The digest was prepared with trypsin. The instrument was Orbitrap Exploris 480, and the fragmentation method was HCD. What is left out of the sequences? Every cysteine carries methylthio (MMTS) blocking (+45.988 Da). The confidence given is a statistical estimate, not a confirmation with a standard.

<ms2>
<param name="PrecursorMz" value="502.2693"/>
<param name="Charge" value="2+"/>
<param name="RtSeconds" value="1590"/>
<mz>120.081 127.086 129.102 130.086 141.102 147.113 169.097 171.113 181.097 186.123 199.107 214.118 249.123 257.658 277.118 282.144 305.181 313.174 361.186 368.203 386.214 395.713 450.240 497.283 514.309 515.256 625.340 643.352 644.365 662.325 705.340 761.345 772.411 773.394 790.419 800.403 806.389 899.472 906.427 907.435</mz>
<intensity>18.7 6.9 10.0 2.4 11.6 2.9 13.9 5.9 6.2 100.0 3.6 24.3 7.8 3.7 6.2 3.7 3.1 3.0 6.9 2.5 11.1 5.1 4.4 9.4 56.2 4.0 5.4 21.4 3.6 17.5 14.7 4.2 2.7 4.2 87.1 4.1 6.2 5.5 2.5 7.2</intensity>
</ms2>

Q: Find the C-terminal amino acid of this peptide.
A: Lysine (K).

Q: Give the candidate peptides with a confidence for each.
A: NVFEPNRK
Match confidence: 98%

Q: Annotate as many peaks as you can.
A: y1 147.113, y4 514.309, y4++ 257.658, y5 643.352, y6 790.419, y6++ 395.713, b2 214.118, b3 361.186, y1-H2O 129.102, y1-NH3 130.086, y4-NH3 497.283, y5-H2O 625.340, y5-H2O++ 313.174, y6-H2O 772.411, y6-NH3 773.394, a2 186.123, int(FE-CO) 249.123, int(FE) 277.118, int(PNR) 368.203, imm(F) 120.081

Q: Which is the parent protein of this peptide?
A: RmlD-like substrate binding domain-containing protein (AXG93_891s1020, A0A176VK98), residues 286 to 293.

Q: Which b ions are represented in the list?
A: b2 and b3.

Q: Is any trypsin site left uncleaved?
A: Missed cleavages: 1; C-terminal to R7.